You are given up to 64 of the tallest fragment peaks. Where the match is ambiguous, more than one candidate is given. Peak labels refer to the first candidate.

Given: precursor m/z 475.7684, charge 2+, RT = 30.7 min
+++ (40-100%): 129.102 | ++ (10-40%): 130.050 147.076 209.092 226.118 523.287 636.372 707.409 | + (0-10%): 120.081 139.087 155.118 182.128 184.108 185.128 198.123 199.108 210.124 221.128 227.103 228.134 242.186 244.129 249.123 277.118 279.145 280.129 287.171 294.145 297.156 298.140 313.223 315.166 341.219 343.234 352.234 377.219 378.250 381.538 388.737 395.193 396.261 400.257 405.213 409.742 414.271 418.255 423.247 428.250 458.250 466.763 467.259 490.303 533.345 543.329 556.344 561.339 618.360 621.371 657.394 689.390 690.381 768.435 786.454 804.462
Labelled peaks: 147.076 [y1], 294.145 [y2], 395.193 [y3], 523.287 [y4], 636.372 [y5], 707.409 [y6], 418.255 [y7²⁺], 244.129 [b2], 315.166 [b3], 428.250 [b4], 556.344 [b5], 657.394 [b6], 804.462 [b7], 130.050 [y1-NH3], 277.118 [y2-NH3], 618.360 [y5-H2O], 690.381 [y6-NH3], 409.742 [y7-NH3²⁺], 226.118 [b2-H2O], 227.103 [b2-NH3], 297.156 [b3-H2O], 298.140 [b3-NH3], 786.454 [b7-H2O], 287.171 [a3], 400.257 [a4], 466.763 [precursor-H2O²⁺], 467.259 [precursor-NH3²⁺], 185.128 [internal-AL], 221.128 [internal-TF-CO], 242.186 [internal-LK], 249.123 [internal-TF], 313.223 [internal-KAL], 343.234 [internal-LKT], 377.219 [internal-KTF], 414.271 [internal-ALKT], 490.303 [internal-LKTF], 120.081 [imm. F]
Possible sequences:
#1 DKALKTFQ | almost certain
Modifications: none
Molecular formula: C43H71N11O13
Calculated monoisotopic mass: 949.5233 Da
Explained intensity: 58%
Bonds covered: 7 of 7
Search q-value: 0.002
Observed mass: 949.522 Da
Cleavage: one end was not made by the enzyme
Order not fixed by the main ion series: none

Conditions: The protein sample was treated with Asp-N for digestion. MS2 spectra: HCD, acquired on Orbitrap Exploris 480.